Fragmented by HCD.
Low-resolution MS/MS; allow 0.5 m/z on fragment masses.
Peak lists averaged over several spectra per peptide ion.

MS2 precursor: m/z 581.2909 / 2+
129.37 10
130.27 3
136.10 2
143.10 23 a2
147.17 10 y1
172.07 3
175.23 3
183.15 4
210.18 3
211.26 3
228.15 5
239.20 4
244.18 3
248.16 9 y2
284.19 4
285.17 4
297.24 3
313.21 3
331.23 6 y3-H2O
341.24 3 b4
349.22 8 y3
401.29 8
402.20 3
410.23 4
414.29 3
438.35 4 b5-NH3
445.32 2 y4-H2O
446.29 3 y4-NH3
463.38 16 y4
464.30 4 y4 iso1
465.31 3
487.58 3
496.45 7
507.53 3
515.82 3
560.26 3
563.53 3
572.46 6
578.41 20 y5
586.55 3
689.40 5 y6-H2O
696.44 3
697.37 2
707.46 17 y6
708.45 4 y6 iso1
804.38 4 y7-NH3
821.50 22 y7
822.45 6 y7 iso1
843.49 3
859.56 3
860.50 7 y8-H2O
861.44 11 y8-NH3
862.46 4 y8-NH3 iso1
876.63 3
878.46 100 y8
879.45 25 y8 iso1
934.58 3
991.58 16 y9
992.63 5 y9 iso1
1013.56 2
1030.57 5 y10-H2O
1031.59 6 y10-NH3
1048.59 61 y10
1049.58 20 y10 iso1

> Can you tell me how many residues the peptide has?
Number of residues: 11.

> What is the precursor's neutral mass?
Subtract 1.00728 from the m/z and multiply the result by 2: 1160.567 Da.

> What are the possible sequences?
IGLGNEDNTTK
Estimated probability: 0.99